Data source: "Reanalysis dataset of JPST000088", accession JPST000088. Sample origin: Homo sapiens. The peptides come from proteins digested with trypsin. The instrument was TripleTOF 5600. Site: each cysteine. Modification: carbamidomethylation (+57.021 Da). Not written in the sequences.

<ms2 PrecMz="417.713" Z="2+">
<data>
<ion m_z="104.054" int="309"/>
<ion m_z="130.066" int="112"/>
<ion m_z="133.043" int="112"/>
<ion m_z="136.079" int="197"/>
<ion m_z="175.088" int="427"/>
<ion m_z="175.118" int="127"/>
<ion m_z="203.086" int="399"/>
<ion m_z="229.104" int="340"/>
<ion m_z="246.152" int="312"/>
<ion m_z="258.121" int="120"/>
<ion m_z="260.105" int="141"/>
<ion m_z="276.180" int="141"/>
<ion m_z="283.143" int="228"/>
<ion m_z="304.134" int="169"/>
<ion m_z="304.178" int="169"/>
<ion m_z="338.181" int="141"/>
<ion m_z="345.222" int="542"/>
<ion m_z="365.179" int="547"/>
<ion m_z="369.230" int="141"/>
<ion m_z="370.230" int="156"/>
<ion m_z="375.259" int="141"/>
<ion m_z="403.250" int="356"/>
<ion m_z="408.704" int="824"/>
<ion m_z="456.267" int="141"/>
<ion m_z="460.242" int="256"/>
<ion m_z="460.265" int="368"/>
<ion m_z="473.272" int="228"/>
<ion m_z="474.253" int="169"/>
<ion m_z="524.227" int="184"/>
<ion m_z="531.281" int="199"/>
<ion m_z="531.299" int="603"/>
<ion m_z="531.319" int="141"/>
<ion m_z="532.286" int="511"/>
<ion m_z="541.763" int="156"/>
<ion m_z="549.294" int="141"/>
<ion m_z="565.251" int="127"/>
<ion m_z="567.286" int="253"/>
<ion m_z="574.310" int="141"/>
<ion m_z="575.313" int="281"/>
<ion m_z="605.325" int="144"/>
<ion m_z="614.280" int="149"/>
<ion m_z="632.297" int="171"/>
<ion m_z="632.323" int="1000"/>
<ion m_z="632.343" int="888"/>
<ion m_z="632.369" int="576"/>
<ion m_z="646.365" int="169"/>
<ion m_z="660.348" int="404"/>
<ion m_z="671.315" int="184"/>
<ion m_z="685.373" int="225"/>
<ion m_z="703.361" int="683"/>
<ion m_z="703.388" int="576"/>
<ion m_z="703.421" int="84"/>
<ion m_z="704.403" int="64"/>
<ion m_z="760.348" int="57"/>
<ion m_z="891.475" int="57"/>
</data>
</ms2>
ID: MATAERR
Match confidence: 80%
Other contenders: MAEKEAR (15%)
Measured neutral mass: 833.411 Da
Labelled peaks for the leading candidate:
ion	m/z
y1	175.12
y3	460.27
y4	531.30
y5	632.34
y6	703.39
b2	203.09
b3	304.13
y6-H2O	685.37
a2	175.09
immonium M	104.05